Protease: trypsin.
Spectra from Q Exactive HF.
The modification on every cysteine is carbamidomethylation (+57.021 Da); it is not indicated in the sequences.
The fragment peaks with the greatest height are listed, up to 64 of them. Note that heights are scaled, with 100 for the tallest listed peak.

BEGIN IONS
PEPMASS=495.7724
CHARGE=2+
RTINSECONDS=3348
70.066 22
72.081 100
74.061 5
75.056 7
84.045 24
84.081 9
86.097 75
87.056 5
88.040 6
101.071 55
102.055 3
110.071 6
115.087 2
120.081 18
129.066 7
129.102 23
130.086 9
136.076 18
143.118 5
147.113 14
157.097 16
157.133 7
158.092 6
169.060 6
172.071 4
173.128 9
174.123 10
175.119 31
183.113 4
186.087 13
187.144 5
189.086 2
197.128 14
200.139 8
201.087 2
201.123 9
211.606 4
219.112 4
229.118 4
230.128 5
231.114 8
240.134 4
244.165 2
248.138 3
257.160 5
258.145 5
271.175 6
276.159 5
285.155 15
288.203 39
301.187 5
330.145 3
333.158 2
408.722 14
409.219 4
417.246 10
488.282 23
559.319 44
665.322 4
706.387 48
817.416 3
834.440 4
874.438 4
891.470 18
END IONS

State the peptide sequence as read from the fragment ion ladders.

The precursor has m/z 495.7724 and charge 2+, which gives a neutral mass of 989.530 Da.

From the C-terminus, the y series, with water plus one proton (19.018) as its origin:
y1 175.119: +156.101 = R
y2 288.203: +113.084 = L/I
y3 417.246: +129.043 = E
y4 488.282: +71.036 = A
y5 559.319: +71.037 = A
y6 706.387: +147.068 = F
y7 834.440: +128.053 = Q
y8 891.470: +57.030 = G
Remaining mass between the last y ion and MH+: 99.07 = V

b series read N-terminus first; origin at a proton (1.007):
b ion 157.097: +156.090 = a mass that would fit R, or G + V
b ion 285.155: +128.058 = Q

Peptide matched to the spectrum: VGQFAAEIR, computed mass 989.529 Da. The masses do not tell L from I, so that choice is not read from the ladders.

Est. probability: 99%
Fragment annotation:
mz,ion
72.081,Imm-V
84.045,Imm-E-H2O
86.097,Imm-L/I
101.071,Imm-Q
102.055,Imm-E
120.081,Imm-F
129.102,a2
157.097,b2
158.092,y1-NH3
175.119,y1
186.087,internal GQ
201.087,internal AE
219.112,internal FA
257.160,a3
271.175,y2-NH3
285.155,b3
288.203,y2
333.158,internal GQF
408.722,y7-H2O^2
409.219,y7-H2O^2 13C
417.246,y3
488.282,y4
559.319,y5
706.387,y6
817.416,y7-NH3
834.440,y7
874.438,y8-NH3
891.470,y8